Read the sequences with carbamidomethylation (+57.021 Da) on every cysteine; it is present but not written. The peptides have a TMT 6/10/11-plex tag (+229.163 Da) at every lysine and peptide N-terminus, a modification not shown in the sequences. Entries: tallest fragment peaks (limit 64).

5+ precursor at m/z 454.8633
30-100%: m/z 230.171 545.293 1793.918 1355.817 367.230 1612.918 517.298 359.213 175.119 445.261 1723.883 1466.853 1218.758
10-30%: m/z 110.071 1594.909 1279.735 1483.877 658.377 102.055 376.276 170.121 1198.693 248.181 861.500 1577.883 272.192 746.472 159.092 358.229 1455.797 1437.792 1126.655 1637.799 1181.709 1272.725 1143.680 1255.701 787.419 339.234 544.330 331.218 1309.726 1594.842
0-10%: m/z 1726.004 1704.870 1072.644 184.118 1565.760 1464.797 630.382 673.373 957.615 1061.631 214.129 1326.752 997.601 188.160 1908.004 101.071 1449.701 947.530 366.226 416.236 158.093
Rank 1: EWLEQHKDKVDR (prob. 0.99)
Modified residues: only the fixed ones | Elemental formula: C93[13C]12H167N24[15N]3O28 | Calculated monoisotopic mass: 2269.2788 Da | Precursor mass error: +0.6 ppm | Share of listed intensity explained: 54% | Cleavages seen: 9 of 11 | Source protein: ADP-ribose glycohydrolase MACROD1 (MACROD1, Q9BQ69) | Residues: 289-300 | Neutral mass: 2269.280 Da
Ion assignments: 101.071 is Q immonium | 102.055 is E immonium | 110.071 is H immonium | 158.093 is y(1)-17 | 159.092 is W immonium | 175.119 is y(1) | 230.171 is tag ion | 331.218 is a(1) | 359.213 is b(1) | 517.298 is a(2) | 545.293 is b(2) | 630.382 is a(3) | 658.377 is b(3) | 746.472 is y(4) | 787.419 is b(4) | 861.500 is y(5) | 1218.758 is y(6) | 1355.817 is y(7) | 1466.853 is y(8)-17 | 1483.877 is y(8) | 1594.909 is y(9)-18 | 1612.918 is y(9) | 1726.004 is y(10)

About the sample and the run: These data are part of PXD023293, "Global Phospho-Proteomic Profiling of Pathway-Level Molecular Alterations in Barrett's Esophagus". Derived from Homo sapiens. Recorded for this sample: material: esophageal biopsy; multiplexed: Barrett's esophagus, paired adjacent normal and non-Barrett's control biopsies. Proteolytic enzyme: trypsin. Source instrument: Q Exactive HF-X. Where isotope peaks gave a fragment's charge, it was converted to its singly charged m/z.